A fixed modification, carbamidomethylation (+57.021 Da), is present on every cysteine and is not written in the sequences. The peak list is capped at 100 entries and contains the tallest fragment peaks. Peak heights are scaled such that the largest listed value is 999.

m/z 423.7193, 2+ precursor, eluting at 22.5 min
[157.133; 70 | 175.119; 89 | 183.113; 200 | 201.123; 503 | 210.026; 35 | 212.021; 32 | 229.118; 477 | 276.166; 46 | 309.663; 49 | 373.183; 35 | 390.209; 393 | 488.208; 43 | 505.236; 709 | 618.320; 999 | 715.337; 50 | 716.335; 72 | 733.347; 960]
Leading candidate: LDIDNTR
Probability: 99%
Alternative assignments: nothing close
Error: -0.3 ppm
Share of listed intensity explained: 91%
Bonds covered: 6 of 6
Neutral mass: 845.424 Da
Assigned peaks: 618.320 is y5, 733.347 is y6, 505.236 is y4, 201.123 is a2, 229.118 is b2, 390.209 is y3, 175.119 is y1, 715.337 is y6-H2O, 309.663 is y5^2, 276.166 is y2, 488.208 is y4-NH3, 373.183 is y3-NH3

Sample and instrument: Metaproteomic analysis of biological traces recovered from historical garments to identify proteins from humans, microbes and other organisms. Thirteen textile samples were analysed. Conditions of this sample: material: biological traces on historical clothing; extract: SDS-PAGE single band, trypsin digest. Proteins were digested with trypsin. The experiment used Orbitrap Astral as its mass spectrometer.